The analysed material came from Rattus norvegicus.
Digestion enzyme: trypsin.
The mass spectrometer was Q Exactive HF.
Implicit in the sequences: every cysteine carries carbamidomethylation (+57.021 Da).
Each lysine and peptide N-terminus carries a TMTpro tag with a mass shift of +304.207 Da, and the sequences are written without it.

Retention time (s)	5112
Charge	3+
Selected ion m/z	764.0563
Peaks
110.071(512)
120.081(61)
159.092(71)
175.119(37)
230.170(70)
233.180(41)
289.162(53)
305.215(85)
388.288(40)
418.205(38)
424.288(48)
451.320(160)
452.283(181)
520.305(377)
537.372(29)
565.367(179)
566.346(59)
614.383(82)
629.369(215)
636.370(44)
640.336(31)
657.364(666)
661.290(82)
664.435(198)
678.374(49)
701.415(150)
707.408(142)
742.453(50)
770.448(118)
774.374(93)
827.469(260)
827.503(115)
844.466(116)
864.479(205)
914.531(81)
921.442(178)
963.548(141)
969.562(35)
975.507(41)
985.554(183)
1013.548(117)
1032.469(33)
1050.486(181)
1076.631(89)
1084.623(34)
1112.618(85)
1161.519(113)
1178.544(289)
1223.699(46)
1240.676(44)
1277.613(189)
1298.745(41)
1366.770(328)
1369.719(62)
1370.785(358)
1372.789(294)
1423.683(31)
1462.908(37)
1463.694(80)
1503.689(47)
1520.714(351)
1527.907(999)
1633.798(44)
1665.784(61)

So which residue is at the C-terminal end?
Arginine, R.

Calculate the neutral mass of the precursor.
The neutral mass is 2289.147 Da, from (m/z − 1.00728) × 3.

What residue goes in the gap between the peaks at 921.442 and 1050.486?
The distance between the peaks is 129.044, which fits the residue mass of glutamate (E), 129.043.

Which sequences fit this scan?
TNHIGWVQEFLNEENR
Assignment confidence: 99%
Close rivals: none found

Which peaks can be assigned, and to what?
657.364 = b_3, 110.071 = H immonium, 520.305 = b_2, 1520.714 = y_12, 1178.544 = y_9, 827.469 = b_5, 629.369 = a_3, 1277.613 = y_10, 985.554 = a_6, 1050.486 = y_8, 921.442 = y_7, 770.448 = b_4, 1013.548 = b_6, 1161.519 = y_9-17, 774.374 = y_6, 305.215 = tag ion, 1112.618 = b_7, 661.290 = y_5, 1463.694 = y_11, 159.092 = W immonium, 1369.719 = b_9, 120.081 = F immonium, 289.162 = y_2, 742.453 = a_4, 1503.689 = y_12-17, 1240.676 = b_8, 1633.798 = y_13, 418.205 = y_3, 175.119 = y_1, 1084.623 = a_7, 1032.469 = y_8-18, 640.336 = b_3-17

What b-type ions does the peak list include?
b2, b3, b4, b5, b6, b7, b8 and b9.

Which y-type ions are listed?
y1, y2, y3, y5, y6, y7, y8, y9, y10, y11, y12 and y13.

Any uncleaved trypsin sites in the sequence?
No.

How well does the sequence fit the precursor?
Referenced to the computed m/z of 764.0560, the error is +0.3 ppm.